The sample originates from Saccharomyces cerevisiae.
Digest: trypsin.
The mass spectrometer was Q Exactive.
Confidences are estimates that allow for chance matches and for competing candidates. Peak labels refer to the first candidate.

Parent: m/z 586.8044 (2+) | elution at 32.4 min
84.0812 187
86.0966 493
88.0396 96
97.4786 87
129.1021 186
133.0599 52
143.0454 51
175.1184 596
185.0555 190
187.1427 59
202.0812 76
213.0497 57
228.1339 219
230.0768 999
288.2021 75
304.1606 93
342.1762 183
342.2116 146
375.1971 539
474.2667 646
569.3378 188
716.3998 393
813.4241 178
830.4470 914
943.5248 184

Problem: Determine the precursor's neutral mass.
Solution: The expression (m/z − 1.00728) × 2 evaluates to 1171.594 Da.

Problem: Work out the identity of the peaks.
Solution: 175.1184 y1; 304.1606 y2; 375.1971 y3; 474.2667 y4; 716.3998 y5; 830.4470 y6; 943.5248 y7; 230.0768 b2; 813.4241 y6-NH3; 213.0497 b2-NH3; 88.0396 a1; 202.0812 a2; 228.1339 internal-NI; 342.1762 internal-NIN; 342.2116 internal-K[+114.0429]V; 569.3378 internal-INK[+114.0429]V; 86.0966 imm. L/I

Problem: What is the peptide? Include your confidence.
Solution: DNINK[+114.0429]VAER, 0.90

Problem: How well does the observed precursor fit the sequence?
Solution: Referenced to the computed m/z of 586.8046, the error is -0.3 ppm.